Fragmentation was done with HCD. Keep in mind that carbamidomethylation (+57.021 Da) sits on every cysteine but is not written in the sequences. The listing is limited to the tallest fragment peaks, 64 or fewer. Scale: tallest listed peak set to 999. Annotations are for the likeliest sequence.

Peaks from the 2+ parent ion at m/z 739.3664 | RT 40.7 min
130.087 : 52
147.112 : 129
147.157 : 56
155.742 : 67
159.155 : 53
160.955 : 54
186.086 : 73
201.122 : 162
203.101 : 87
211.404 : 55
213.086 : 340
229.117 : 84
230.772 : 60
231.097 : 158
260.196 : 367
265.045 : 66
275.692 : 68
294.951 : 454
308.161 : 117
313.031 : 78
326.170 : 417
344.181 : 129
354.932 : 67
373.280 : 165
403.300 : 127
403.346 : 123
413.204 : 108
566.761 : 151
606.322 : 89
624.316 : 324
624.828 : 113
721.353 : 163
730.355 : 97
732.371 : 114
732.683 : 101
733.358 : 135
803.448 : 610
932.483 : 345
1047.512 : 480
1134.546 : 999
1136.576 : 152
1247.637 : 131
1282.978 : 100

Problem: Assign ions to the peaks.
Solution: 147.112 = y1 +K; 260.196 = y2 +L; 373.280 = y3 +I; 803.448 = y7; 932.483 = y8 +E; 1047.512 = y9 +D; 1134.546 = y10 +S; 1247.637 = y11 +L; 624.316 = y11++; 231.097 = b2 +Q[Deamidated]T; 344.181 = b3 +L; 130.087 = y1-NH3; 213.086 = b2-H2O; 326.170 = b3-H2O; 413.204 = b4-H2O; 203.101 = a2; 730.355 = prec-H2O++; 201.122 = internal LS; 229.117 = internal EV

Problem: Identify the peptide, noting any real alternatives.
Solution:
  Q[Deamidated]TLSDESDEVILK (prob. 99%)

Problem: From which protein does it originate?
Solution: Protein VAC14 homolog (VAC14, Q08AM6), residues 449 to 461.

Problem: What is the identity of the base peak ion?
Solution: For m/z 1134.546, the assignment is y10: the last 10 residues (SDESDEVILK), charge 1+.